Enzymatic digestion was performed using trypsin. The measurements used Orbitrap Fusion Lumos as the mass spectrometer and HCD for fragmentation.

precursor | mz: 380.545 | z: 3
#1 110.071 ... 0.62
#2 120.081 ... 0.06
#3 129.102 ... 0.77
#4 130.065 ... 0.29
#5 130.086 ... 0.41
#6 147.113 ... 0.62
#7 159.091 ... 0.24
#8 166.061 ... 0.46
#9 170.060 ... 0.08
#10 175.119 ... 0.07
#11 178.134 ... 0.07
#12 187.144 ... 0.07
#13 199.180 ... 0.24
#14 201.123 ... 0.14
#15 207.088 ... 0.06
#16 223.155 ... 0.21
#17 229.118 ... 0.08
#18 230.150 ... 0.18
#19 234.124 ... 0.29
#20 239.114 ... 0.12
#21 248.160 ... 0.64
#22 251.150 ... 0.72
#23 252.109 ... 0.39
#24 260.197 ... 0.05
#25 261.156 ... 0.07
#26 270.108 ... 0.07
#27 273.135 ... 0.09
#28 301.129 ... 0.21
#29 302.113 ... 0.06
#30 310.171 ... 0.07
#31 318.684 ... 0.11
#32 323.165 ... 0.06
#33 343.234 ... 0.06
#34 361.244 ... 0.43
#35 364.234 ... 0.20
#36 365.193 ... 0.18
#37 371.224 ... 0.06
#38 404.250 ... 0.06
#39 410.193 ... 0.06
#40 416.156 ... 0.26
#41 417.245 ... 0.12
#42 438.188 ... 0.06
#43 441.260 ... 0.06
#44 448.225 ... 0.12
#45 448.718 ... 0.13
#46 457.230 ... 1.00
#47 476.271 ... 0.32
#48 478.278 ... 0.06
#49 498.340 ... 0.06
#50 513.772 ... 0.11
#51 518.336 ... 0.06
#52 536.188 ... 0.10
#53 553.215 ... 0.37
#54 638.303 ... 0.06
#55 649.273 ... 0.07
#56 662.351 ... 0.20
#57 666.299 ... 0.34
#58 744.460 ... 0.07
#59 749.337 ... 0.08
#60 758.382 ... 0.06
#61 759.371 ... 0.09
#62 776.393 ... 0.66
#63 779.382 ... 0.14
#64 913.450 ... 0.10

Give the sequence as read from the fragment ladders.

For the precursor at m/z 380.545 in charge state 3+, the neutral mass is 1138.613 Da.

The y ions, taken from the C-terminus, build up from water plus a proton (19.018):
y1 147.113: +128.095 = K
y2 248.160: +101.047 = T
y3 361.244: +113.084 = L/I
y4 476.271: +115.027 = D
y5 662.351: +186.080 = W
y6 776.393: +114.042 = N
y7 913.450: +137.057 = H
MH+ exceeds the last y ion by 226.17, corresponding to a gap consistent with L/I + L/I

b series (read from the N-terminus; start 1.007, a proton):
b ion 364.234: +363.227 = a gap, left open
b ion 478.278: +114.044 = N
b ion 779.382: +301.104 = a mass that would fit D + W
Spacing between the final b ion and MH+ minus water: 342.23 = a gap, left open

From these steps alone: (226.17 Da)HNWDLTK. Each L may be isoleucine.

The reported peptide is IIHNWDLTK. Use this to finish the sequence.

226.17 = II (calculated 226.168)
Whole peptide: calculated 1138.613 Da, measured 1138.613.

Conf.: almost certain, 99%
Assignments: 147.113 y1, 248.160 y2, 361.244 y3, 476.271 y4, 662.351 y5, 776.393 y6, 913.450 y7, 457.230 y7^2, 513.772 y8^2, 364.234 b3, 478.278 b4, 779.382 b6, 129.102 y1-18, 130.086 y1-17, 230.150 y2-18, 343.234 y3-18, 323.165 y5-17^2, 758.382 y6-18, 759.371 y6-17, 448.225 y7-18^2, 448.718 y7-17^2, 199.180 a2, 201.123 internal DL-28, 223.155 internal IH-28, 229.118 internal DL, 251.150 internal IH, 252.109 internal HN, 273.135 internal NW-28, 301.129 internal NW, 302.113 internal WD, 365.193 internal IHN, 416.156 internal NWD, 438.188 internal HNW, 553.215 internal HNWD, 110.071 immonium H, 159.091 immonium W